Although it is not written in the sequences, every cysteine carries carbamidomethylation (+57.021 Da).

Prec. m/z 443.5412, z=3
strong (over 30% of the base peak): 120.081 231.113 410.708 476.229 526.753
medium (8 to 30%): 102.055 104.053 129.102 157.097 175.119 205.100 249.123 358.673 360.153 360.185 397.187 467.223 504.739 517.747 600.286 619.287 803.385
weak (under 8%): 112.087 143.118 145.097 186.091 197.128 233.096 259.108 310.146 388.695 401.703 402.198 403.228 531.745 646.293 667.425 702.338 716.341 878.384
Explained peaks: a1 (102.055), imm. M (104.053), imm. R-NH3 (112.087), imm. F (120.081), y1 (175.119), internal-TM-CO (205.100), internal-TM (233.096), a2 (249.123), b2-H2O (259.108), b3-H2O (360.153), y5++ (360.185), y6-H2O++ (401.703), y6-NH3++ (402.198), y3 (403.228), y6++ (410.708), y7-H2O++ (467.223), y7++ (476.229), y8-H2O++ (517.747), y8++ (526.753), y9++ (600.286), y5-NH3 (702.338), y6-NH3 (803.385)
Call: EFTMTCRVER - 99%
Formula: C54H89N17O18S2
Explained intensity: 72%
Bond coverage: 7 of 9
Source protein: RISC-loading complex subunit TARBP2 (TARBP2, Q15633)
Residues: 191-200
Species: Homo sapiens
Measured neutral mass: 1327.602 Da
Residues whose order the peaks leave open: C6-R7, V8-E9

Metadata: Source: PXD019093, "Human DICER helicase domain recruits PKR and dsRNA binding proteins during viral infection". Organism: Homo sapiens. Immunoprecipitates were precipitated with methanol/ammonium acetate, reduced, alkylated and trypsin-digested. They were analysed by nanoLC-MS/MS on a C18 column (160 min gradient) on a Q Exactive Plus in positive-mode DDA (top 10), with spectral counting. The sample: material: cell lysate; extract: anti-HA immunoprecipitation.